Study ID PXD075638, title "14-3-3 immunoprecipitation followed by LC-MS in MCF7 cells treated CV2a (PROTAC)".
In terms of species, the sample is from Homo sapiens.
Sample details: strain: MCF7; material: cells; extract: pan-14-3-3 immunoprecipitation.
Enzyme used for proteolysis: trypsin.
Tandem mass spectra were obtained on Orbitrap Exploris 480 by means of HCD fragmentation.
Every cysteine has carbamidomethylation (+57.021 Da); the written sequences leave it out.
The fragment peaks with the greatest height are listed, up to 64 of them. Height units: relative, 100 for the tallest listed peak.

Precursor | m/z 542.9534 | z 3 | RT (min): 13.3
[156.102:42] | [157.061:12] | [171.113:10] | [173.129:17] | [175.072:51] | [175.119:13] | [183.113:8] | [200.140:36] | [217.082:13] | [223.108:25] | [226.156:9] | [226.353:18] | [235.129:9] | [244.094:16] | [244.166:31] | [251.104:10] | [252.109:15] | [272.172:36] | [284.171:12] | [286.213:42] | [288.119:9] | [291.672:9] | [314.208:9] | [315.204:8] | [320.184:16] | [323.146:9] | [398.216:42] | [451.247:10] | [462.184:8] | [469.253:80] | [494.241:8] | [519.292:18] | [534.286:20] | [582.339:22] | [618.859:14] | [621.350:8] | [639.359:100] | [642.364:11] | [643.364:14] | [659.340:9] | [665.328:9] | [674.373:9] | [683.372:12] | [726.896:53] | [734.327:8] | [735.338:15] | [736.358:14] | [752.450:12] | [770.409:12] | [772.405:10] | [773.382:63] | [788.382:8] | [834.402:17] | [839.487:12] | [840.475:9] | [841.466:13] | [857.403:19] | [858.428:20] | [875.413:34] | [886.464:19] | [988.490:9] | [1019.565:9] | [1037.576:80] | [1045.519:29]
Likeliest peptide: SSSEAKPTSLGLAGGHK - very strong
PTMs: none | Monoisotopic mass: 1625.8373 Da | Mass error: +0.7 ppm | Share of listed intensity explained: 58% | Cleavages seen: 12 of 16 | Species: Homo sapiens | Order not fixed by the main ion series: S3-E4, P7-T8, H16-K17
Labelled peaks:
284.171	y2 +HK
398.216	y4 +GG
469.253	y5 +A
235.129	y5^2+
582.339	y6 +L
291.672	y6^2+
639.359	y7 +G
320.184	y7^2+
752.450	y8 +L
1037.576	y11 +PTS
519.292	y11^2+
618.859	y13^2+ +AK
726.896	y15^2+ +SE
770.409	y16^2+ +S
175.072	b2 +SS
462.184	b5 +SEA
788.382	b8 +KPT
875.413	b9 +S
988.490	b10 +L
1045.519	b11 +G
1019.565	y11-H2O
674.373	y14-H2O^2+
157.061	b2-H2O
244.094	b3-H2O
857.403	b9-H2O
171.113	int(LG)
200.140	int(AK)
217.082	int(SE)
226.156	int(KP)
252.109	int(GGH)
288.119	int(SEA)
323.146	int(AGGH)